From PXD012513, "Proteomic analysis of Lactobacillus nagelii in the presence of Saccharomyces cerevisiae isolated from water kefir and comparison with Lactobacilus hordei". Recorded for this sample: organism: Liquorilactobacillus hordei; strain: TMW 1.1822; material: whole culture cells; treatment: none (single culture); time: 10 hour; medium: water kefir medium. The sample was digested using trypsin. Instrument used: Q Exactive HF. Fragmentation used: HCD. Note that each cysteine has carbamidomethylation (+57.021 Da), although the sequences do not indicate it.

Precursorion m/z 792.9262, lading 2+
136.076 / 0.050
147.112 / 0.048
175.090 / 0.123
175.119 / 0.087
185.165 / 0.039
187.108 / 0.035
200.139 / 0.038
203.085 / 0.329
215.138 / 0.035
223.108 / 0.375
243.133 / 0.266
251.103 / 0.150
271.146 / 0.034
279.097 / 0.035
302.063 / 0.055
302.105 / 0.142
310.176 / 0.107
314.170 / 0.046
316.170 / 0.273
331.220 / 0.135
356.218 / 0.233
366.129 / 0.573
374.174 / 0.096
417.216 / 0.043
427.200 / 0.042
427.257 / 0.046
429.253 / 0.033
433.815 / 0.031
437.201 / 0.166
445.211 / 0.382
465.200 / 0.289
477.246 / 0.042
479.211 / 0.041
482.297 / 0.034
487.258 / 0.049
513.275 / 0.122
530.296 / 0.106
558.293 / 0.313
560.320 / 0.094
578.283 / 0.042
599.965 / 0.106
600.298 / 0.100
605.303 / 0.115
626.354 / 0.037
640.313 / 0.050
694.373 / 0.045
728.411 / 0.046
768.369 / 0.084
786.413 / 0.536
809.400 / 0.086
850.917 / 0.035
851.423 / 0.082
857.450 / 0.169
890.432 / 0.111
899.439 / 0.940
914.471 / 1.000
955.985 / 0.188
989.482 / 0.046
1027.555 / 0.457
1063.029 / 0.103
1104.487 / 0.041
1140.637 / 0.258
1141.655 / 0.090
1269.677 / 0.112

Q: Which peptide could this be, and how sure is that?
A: AMLELLGAPEHLYK (almost certain, 99%)

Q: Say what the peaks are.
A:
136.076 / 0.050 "imm Y"
147.112 / 0.048 "y1"
175.090 / 0.123 "a2"
175.119 / 0.087 "unknown"
185.165 / 0.039 "unknown"
187.108 / 0.035 "unknown"
200.139 / 0.038 "unknown"
203.085 / 0.329 "b2"
215.138 / 0.035 "internal-LE-CO"
223.108 / 0.375 "unknown"
243.133 / 0.266 "internal-LE"
251.103 / 0.150 "unknown"
271.146 / 0.034 "unknown"
279.097 / 0.035 "unknown"
302.063 / 0.055 "unknown"
302.105 / 0.142 "unknown"
310.176 / 0.107 "y2"
314.170 / 0.046 "unknown"
316.170 / 0.273 "b3"
331.220 / 0.135 "unknown"
356.218 / 0.233 "internal-LEL"
366.129 / 0.573 "unknown"
374.174 / 0.096 "internal-MLE"
417.216 / 0.043 "a4"
427.200 / 0.042 "b4-H2O"
427.257 / 0.046 "unknown"
429.253 / 0.033 "unknown"
433.815 / 0.031 "unknown"
437.201 / 0.166 "unknown"
445.211 / 0.382 "b4"
465.200 / 0.289 "unknown"
477.246 / 0.042 "internal-PEHL"
479.211 / 0.041 "unknown"
482.297 / 0.034 "unknown"
487.258 / 0.049 "internal-MLEL"
513.275 / 0.122 "unknown"
530.296 / 0.106 "a5"
558.293 / 0.313 "b5"
560.320 / 0.094 "y4"
578.283 / 0.042 "unknown"
599.965 / 0.106 "unknown"
600.298 / 0.100 "unknown"
605.303 / 0.115 "unknown"
626.354 / 0.037 "unknown"
640.313 / 0.050 "unknown"
694.373 / 0.045 "unknown"
728.411 / 0.046 "unknown"
768.369 / 0.084 "unknown"
786.413 / 0.536 "y6"
809.400 / 0.086 "unknown"
850.917 / 0.035 "unknown"
851.423 / 0.082 "unknown"
857.450 / 0.169 "y7"
890.432 / 0.111 "unknown"
899.439 / 0.940 "unknown"
914.471 / 1.000 "y8"
955.985 / 0.188 "unknown"
989.482 / 0.046 "unknown"
1027.555 / 0.457 "y9"
1063.029 / 0.103 "unknown"
1104.487 / 0.041 "unknown"
1140.637 / 0.258 "y10"
1141.655 / 0.090 "unknown"
1269.677 / 0.112 "y11"

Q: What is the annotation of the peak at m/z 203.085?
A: The peak at m/z 203.085 is b2: the first 2 residues (AM), charge 1+.

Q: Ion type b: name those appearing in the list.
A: b2, b3, b4 and b5.